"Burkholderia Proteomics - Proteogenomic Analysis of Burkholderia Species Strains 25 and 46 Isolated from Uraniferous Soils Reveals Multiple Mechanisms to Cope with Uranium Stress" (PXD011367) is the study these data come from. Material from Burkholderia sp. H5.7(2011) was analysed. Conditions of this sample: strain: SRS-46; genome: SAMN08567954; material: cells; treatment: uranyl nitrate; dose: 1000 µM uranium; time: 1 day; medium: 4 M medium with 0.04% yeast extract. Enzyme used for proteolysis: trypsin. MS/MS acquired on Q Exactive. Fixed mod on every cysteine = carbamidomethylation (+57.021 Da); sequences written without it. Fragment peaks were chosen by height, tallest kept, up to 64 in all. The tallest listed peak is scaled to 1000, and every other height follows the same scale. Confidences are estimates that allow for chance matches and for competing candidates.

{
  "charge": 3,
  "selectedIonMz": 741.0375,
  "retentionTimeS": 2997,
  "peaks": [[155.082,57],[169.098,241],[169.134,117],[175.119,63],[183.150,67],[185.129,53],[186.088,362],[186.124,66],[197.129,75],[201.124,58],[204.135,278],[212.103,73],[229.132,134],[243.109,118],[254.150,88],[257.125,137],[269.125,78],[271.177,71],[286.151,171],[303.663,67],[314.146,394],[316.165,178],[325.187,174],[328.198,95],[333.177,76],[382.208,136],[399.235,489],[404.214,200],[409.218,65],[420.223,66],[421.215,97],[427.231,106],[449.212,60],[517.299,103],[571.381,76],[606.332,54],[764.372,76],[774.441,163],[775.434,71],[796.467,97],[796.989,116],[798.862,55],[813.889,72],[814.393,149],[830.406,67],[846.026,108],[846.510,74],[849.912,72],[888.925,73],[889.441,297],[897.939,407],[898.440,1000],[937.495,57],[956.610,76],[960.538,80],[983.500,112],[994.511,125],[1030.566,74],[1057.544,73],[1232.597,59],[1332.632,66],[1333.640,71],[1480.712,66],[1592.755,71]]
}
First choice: not identified
Precursor neutral mass: 2220.091 Da